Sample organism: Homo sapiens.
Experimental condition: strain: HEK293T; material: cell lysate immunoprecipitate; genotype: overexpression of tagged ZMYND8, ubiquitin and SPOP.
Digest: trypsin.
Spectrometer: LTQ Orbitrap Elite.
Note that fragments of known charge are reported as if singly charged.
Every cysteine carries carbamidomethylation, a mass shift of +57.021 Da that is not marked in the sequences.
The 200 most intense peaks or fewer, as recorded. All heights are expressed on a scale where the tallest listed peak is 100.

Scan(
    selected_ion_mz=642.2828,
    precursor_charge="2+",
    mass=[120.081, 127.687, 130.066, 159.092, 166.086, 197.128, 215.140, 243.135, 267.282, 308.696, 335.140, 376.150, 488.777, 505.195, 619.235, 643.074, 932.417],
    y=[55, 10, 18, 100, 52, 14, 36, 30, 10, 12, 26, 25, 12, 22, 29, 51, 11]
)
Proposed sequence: ELAPYDENWF 0.65
Measured neutral mass: 1282.551 Da
Fragment annotation: y1+ (166.086), b2+ (243.135), b8+ (932.417), a2+ (215.140), PYD internal (376.150), PYDE internal (505.195), PYDEN internal (619.235), imm. F (120.081), imm. W (159.092)